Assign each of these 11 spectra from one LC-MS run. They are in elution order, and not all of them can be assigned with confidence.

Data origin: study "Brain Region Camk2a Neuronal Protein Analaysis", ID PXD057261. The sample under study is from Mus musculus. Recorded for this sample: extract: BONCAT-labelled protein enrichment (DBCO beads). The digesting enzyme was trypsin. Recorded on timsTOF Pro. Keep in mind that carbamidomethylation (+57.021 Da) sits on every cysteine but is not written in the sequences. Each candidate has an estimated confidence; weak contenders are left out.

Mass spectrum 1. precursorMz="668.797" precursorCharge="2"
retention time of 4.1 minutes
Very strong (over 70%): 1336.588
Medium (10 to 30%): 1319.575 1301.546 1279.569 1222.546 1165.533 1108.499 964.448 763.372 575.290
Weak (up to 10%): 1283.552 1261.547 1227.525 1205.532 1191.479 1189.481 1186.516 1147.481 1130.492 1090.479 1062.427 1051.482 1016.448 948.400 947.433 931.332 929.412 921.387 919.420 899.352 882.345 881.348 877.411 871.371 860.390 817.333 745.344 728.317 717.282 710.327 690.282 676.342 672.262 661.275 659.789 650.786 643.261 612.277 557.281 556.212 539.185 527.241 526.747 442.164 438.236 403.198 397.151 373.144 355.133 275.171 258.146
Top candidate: GGGGGSSNSTHYQK
Confidence: 0.99
Lower-ranked matches: none close
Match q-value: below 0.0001
Peak assignments: 258.146 [y2-NH3]; 275.171 [y2]; 355.133 [b6-H2O]; 373.144 [b6]; 438.236 [y3]; 442.164 [b7-H2O]; 556.212 [b8-H2O]; 557.281 [y4-H2O]; 575.290 [y4]; 659.789 [parent-H2O 2+]; 676.342 [y5]; 763.372 [y6]; 860.390 [y7-NH3]; 871.371 [a11]; 877.411 [y7]; 881.348 [b11-H2O]; 882.345 [b11-NH3]; 899.352 [b11]; 947.433 [y8-NH3]; 964.448 [y8]; 1051.482 [y9]; 1062.427 [b12]; 1090.479 [y10-H2O]; 1108.499 [y10]; 1165.533 [y11]; 1205.532 [y12-NH3]; 1222.546 [y12]; 1261.547 [y13-H2O]; 1279.569 [y13]; 1336.588 [parent]

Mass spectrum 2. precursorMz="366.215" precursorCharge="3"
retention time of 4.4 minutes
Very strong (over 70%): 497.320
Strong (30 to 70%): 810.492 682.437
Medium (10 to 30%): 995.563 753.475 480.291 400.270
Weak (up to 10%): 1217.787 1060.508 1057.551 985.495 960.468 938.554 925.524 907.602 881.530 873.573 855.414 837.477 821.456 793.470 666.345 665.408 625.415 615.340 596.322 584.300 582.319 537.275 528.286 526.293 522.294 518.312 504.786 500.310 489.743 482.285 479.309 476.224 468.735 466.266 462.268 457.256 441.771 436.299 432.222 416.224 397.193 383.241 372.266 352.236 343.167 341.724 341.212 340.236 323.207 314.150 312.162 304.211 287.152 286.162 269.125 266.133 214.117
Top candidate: TGGAGAGKPPKR
Confidence: 0.99
Lower-ranked matches: none close
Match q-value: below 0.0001
Peak assignments: 269.125 [b4-H2O]; 323.207 [int KPP]; 341.724 [y6 2+]; 383.241 [y3-NH3]; 400.270 [y3]; 479.309 [y4-H2O]; 480.291 [y4-NH3]; 497.320 [y4]; 625.415 [y5]; 665.408 [y6-NH3]; 682.437 [y6]; 753.475 [y7]; 793.470 [y8-NH3]; 810.492 [y8]; 881.530 [y9]; 938.554 [y10]; 995.563 [y11]

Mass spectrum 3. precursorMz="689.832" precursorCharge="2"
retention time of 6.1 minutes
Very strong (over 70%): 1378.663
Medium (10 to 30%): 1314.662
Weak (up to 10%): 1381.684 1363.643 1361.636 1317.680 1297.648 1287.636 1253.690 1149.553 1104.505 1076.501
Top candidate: TQAEEREM[+15.9949]IQK
Confidence: 0.60
Lower-ranked matches: none close
Peak assignments: 1076.501 [a9]; 1104.505 [b9]; 1149.553 [y9]; 1378.663 [parent]

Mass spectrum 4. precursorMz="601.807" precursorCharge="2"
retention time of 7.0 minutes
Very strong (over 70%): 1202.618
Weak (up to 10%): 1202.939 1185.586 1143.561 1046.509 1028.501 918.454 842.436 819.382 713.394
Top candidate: RQVSIEEGER
Confidence: 0.90
Lower-ranked matches: none close
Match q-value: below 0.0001
Peak assignments: 713.394 [b6]; 819.382 [y7]; 842.436 [b7]; 918.454 [y8]; 1028.501 [b9]; 1046.509 [y9]; 1202.618 [parent]

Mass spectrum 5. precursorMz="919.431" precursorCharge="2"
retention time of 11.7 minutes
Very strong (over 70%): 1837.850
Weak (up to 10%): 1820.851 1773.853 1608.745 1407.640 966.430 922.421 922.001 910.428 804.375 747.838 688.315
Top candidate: TEISGAEIAEEM[+15.9949]EKER
Confidence: 0.90
Lower-ranked matches: none close
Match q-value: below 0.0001
Peak assignments: 688.315 [b7]; 747.838 [y13 2+]; 804.375 [y14 2+]; 910.428 [parent-H2O 2+]; 966.430 [y7]; 1407.640 [y12]; 1837.850 [parent]

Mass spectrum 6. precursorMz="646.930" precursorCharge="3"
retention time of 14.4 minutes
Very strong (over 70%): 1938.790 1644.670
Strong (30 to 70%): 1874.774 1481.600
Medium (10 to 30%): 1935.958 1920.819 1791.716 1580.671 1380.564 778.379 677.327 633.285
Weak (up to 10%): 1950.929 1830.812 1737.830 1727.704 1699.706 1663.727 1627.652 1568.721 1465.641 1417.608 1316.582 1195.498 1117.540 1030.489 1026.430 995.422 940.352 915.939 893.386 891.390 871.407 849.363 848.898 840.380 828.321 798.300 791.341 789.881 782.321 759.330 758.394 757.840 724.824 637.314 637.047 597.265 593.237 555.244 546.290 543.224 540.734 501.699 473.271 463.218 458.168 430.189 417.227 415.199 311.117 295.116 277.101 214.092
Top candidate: FM[+15.9949]YTDWADRDNGEM[+15.9949]R
Confidence: 0.85
Lower-ranked matches: none close
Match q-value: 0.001
Peak assignments: 277.101 [b2-H2O]; 295.116 [b2]; 458.168 [b3]; 593.237 [b9-NH3 2+]; 893.386 [y7]; 1380.564 [y11]; 1417.608 [y12-CH4SO]; 1481.600 [y12]; 1580.671 [y13-CH4SO]; 1627.652 [y13-NH3]; 1644.670 [y13]; 1727.704 [y14-CH4SO]; 1791.716 [y14]

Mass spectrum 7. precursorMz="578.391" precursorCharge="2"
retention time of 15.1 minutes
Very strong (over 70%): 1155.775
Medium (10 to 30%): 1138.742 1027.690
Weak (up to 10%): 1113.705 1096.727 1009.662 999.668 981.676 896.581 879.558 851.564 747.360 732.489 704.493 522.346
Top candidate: RIIRPIFLK
Confidence: 0.90
Lower-ranked matches: none close
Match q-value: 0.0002
Peak assignments: 522.346 [b4-NH3]; 732.489 [b6-NH3]; 879.558 [b7-NH3]; 896.581 [b7]; 981.676 [a8]; 999.668 [y8]; 1009.662 [b8]; 1155.775 [parent]

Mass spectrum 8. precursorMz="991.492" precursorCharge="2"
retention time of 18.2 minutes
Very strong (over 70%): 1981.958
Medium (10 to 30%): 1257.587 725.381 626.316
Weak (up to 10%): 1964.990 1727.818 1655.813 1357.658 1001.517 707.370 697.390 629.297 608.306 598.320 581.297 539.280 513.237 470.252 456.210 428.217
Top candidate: SPAAEGLVPCGSLCIAHSR
Confidence: 0.90
Lower-ranked matches: none close
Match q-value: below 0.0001
Peak assignments: 428.217 [a5]; 456.210 [b5]; 470.252 [y4]; 513.237 [b6]; 539.280 [int PAAEGL]; 598.320 [a7]; 608.306 [b7-H2O]; 626.316 [b7]; 629.297 [y11 2+]; 697.390 [a8]; 707.370 [b8-H2O]; 725.381 [b8]; 1257.587 [y11]; 1655.813 [y15]; 1981.958 [parent]

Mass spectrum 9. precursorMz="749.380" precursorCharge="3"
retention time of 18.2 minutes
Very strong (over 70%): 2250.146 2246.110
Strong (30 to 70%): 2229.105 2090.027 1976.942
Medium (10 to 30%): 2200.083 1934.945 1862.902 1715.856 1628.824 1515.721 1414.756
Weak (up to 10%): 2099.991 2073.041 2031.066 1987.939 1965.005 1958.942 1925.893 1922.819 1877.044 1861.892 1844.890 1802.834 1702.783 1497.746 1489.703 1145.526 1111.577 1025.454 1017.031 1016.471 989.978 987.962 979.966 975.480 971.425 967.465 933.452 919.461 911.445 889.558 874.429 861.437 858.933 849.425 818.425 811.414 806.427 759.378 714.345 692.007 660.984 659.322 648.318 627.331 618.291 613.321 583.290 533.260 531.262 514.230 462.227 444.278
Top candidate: GVLNM[+15.9949]SLTPSQGTHTFDPVTK
Confidence: 0.90
Lower-ranked matches: none close
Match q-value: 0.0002
Peak assignments: 444.278 [y4]; 514.230 [b5-NH3]; 531.262 [b5]; 618.291 [b6]; 659.322 [y12 2+]; 714.345 [b7-NH3]; 849.425 [y16-H2O 2+]; 979.966 [y18-H2O 2+]; 1497.746 [y14-H2O]; 1515.721 [y14]; 1628.824 [y15]; 1715.856 [y16]; 1802.834 [b17]; 1844.890 [y17-H2O]; 1862.902 [y17]; 1934.945 [b19-CH4SO]; 1958.942 [y18-H2O]; 1976.942 [y18]; 2090.027 [y19]; 2099.991 [b20]; 2246.110 [parent]

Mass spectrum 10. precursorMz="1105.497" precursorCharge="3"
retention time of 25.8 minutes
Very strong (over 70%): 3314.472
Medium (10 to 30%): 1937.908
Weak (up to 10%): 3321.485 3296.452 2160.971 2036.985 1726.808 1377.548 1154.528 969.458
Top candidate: GDADTKDESEETVPNPFSQLTDQELEEYK
Confidence: 0.60
Lower-ranked matches: none close
Peak assignments: 969.458 [y16 2+]; 1154.528 [y9]; 1377.548 [b13]; 1726.808 [y14]; 1937.908 [y16]; 2036.985 [y17]; 2160.971 [b20]; 3314.472 [parent]

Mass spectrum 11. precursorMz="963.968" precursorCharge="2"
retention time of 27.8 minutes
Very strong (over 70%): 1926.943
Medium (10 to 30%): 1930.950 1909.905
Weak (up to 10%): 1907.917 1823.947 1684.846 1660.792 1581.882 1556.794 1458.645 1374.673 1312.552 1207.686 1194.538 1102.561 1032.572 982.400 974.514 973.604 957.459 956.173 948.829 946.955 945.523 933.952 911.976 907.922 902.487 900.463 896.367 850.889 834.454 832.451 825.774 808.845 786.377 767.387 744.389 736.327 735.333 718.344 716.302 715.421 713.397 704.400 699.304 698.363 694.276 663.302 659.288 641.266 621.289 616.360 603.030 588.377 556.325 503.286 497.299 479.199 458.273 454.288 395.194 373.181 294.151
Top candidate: LLELFTDLSCNPETM[+15.9949]K
Confidence: 0.90
Lower-ranked matches: none close
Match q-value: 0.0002
Peak assignments: 294.151 [y2]; 395.194 [y3]; 588.377 [a5]; 616.360 [b5]; 621.289 [y5]; 735.333 [y6]; 832.451 [b7]; 850.889 [y14 2+]; 945.523 [b8]; 982.400 [y8]; 1032.572 [b9]; 1458.645 [y12]